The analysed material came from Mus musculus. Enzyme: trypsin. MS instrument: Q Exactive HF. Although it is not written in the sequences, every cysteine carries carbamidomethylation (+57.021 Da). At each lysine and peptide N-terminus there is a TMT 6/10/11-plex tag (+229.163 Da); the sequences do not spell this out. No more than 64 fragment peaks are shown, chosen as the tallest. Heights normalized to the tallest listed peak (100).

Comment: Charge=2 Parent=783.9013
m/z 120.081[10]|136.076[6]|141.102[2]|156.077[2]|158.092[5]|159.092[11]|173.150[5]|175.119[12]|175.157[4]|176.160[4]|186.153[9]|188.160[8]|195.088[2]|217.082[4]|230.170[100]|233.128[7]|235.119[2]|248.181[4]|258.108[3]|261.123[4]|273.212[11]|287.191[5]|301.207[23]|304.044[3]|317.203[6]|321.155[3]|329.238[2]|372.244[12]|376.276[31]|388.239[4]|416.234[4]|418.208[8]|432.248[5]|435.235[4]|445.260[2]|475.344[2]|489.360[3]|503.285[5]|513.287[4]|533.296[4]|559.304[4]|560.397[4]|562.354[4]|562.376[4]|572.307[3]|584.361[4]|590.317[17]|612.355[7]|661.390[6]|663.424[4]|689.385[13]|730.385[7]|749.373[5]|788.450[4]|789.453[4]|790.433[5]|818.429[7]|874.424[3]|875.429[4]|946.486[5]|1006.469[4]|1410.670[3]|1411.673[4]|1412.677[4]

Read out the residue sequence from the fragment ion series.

In neutral form, the 2+ precursor at m/z 783.9013 has a mass of 1565.788 Da.

y ions, from the C-terminus, starting at water plus a proton (19.018):
y1 175.119: +156.101 = R
y3 435.235: +260.116 = a gap (could be L/I + M(+15.99), or P + Y, in either order)
y5 749.373: +314.138 = a gap (could be Q + W, in either order)
From the last y ion to the whole peptide (MH+): 817.42 = an open gap

Beginning at a proton (1.007), read the b ions from the N-terminus:
b1 301.207: +300.200 = A with the terminal +229.16
b2 432.248: +131.041 = M
b3 533.296: +101.048 = T
b4 590.317: +57.021 = G
b5 689.385: +99.068 = V
b6 818.429: +129.044 = E
b7 946.486: +128.057 = Q

The complement of y 435.235 lies 186.08 from b 946.486: W

These singly charged ions give only part of the sequence: AMTGVEQW[260.116 Da]R.

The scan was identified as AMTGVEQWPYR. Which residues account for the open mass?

- PY: calculated 260.116, observed 260.116
Peptide mass: 1565.786 Da (calculated).

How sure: confident, 99%
Fragment assignments: 136.076 is immonium Y; 158.092 is y1-NH3+; 159.092 is immonium W; 175.119 is y1+; 230.170 is tag ion; 273.212 is a1+; 301.207 is b1+; 321.155 is y2-NH3+; 418.208 is y3-NH3+; 432.248 is b2+; 435.235 is y3+; 533.296 is b3+; 572.307 is b4-H2O+; 590.317 is b4+; 661.390 is a5+; 689.385 is b5+; 749.373 is y5+; 790.433 is a6+; 818.429 is b6+; 946.486 is b7+